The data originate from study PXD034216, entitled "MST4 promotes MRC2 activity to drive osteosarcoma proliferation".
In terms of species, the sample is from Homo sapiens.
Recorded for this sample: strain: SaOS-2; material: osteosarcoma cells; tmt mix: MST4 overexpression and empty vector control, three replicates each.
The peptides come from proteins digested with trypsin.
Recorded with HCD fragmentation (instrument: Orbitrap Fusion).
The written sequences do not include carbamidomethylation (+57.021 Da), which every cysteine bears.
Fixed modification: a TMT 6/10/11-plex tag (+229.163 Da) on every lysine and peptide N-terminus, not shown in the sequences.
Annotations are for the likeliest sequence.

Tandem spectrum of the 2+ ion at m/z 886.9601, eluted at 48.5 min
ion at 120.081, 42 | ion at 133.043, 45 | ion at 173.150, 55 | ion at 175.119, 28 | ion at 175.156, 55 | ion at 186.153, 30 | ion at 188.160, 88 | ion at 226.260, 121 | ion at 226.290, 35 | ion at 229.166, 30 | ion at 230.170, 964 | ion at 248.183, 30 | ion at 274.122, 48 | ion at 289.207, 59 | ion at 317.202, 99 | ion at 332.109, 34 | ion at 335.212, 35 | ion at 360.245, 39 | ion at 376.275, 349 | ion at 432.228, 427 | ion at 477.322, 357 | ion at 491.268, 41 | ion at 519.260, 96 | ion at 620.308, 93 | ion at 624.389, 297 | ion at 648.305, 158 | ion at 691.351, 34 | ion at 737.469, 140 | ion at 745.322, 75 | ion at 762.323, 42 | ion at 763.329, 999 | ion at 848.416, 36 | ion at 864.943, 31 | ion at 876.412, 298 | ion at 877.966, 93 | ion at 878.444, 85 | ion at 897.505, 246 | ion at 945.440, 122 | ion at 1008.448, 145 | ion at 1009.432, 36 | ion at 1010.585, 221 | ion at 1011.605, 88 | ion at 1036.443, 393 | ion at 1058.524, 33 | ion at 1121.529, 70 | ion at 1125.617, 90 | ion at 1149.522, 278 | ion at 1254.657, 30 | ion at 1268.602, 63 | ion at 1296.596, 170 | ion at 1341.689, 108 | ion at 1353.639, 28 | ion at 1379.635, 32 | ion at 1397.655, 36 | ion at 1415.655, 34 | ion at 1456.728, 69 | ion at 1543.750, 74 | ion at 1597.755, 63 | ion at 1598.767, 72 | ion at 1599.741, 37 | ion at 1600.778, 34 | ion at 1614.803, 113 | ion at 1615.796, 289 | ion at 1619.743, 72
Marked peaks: 120.08 [F immonium]; 133.04 [C(cam) immonium]; 230.17 [intact tag]; 274.12 [int. IC]; 289.21 [a1]; 317.20 [b1]; 332.11 [int. DSE]; 376.28 [y1]; 432.23 [b2]; 477.32 [y2]; 491.27 [a3]; 519.26 [b3]; 620.31 [a4]; 624.39 [y3]; 648.31 [b4]; 737.47 [y4]; 745.32 [b5-18]; 763.33 [b5]; 848.42 [a6]; 876.41 [b6]; 878.44 [precursor-17^2]; 897.51 [y5]; 1008.45 [a7]; 1010.59 [y6]; 1036.44 [b7]; 1121.53 [a8]; 1125.62 [y7]; 1149.52 [b8]; 1254.66 [y8]; 1268.60 [a9]; 1296.60 [b9]; 1341.69 [y9]; 1379.64 [b10-18]; 1397.66 [b10]; 1456.73 [y10]
ID: SDSEDICLFTK (confidence 0.99)
Modified residues: only the fixed ones; Elemental formula: C71[13C]8H127N15[15N]2O26S; Matched intensity: 78%; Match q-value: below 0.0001; Protein match: Ribosomal L1 domain-containing protein 1 (RSL1D1, O76021); Protein positions: 90-100; Order not fixed by the main ion series: none